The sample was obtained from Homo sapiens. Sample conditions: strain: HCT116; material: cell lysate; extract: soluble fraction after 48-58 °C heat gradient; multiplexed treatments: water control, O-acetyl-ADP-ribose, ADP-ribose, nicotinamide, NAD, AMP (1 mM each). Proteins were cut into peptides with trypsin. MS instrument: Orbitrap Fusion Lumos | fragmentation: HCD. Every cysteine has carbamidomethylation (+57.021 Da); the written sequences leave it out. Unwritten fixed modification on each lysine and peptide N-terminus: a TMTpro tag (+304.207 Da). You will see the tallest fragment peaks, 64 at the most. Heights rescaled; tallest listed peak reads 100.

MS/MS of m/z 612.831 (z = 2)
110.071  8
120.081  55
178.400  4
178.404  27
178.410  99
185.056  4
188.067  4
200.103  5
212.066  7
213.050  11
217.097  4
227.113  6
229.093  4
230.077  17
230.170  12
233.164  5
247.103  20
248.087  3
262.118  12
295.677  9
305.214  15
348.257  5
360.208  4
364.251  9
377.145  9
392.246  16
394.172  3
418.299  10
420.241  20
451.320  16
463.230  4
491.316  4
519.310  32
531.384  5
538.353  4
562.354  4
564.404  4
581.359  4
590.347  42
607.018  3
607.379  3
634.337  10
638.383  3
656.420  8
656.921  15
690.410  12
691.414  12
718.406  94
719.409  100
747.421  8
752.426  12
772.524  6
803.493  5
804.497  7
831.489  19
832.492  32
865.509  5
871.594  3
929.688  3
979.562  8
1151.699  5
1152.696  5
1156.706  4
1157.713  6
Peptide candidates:
1) DVAQIFNN - 99%
Modifications: only the fixed ones
Calculated monoisotopic mass: 1223.6471 Da
Share of listed intensity explained: 41%
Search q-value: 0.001
Protein: Calcium-binding protein 39 (CAB39, Q9Y376)
Location: 97-104
Taxon: Homo sapiens
Neutral mass: 1223.647 Da
Order not fixed by the main ion series: none
Fragment annotation:
m/z 120.081: imm F
m/z 229.093: y2-H2O
m/z 230.077: y2-NH3
m/z 247.103: y2
m/z 305.214: intact tag
m/z 377.145: y3-NH3
m/z 392.246: a1
m/z 394.172: y3
m/z 420.241: b1
m/z 491.316: a2
m/z 519.310: b2
m/z 562.354: a3
m/z 590.347: b3
m/z 690.410: a4
m/z 718.406: b4
m/z 803.493: a5
m/z 831.489: b5